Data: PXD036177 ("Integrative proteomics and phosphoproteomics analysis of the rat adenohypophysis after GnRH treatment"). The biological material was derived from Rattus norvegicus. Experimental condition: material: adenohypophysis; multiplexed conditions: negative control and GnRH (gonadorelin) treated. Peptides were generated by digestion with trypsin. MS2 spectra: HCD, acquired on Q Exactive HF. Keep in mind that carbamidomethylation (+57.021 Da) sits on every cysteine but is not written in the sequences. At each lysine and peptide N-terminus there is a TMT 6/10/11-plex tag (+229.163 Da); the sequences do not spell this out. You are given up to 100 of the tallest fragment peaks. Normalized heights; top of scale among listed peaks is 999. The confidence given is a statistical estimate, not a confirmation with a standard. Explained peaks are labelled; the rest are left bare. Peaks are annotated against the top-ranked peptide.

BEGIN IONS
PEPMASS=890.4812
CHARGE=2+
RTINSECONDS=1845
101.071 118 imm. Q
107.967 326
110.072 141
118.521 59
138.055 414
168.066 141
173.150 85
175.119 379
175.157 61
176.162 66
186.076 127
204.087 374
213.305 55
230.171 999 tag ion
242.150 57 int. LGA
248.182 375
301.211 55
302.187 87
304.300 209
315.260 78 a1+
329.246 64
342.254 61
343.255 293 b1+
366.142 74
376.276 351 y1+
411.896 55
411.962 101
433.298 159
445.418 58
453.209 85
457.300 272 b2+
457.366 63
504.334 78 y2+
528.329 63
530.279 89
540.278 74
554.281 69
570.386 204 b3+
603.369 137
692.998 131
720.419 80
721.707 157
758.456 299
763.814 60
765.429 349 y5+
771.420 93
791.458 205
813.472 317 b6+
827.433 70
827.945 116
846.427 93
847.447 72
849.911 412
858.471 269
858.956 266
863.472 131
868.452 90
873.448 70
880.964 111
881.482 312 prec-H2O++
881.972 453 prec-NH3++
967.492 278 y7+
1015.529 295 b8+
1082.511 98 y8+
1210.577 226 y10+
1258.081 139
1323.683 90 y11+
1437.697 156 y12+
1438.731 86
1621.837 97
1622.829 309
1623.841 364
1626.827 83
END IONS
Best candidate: LNLGADSDSSSQK [99%]
Elemental formula: C68[13C]8H128N18[15N]2O28
Precursor error: +3.5 ppm
Backbone bonds with an ion: 8 of 12
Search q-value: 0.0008
Protein's organism: Rattus norvegicus
Precursor neutral mass: 1778.948 Da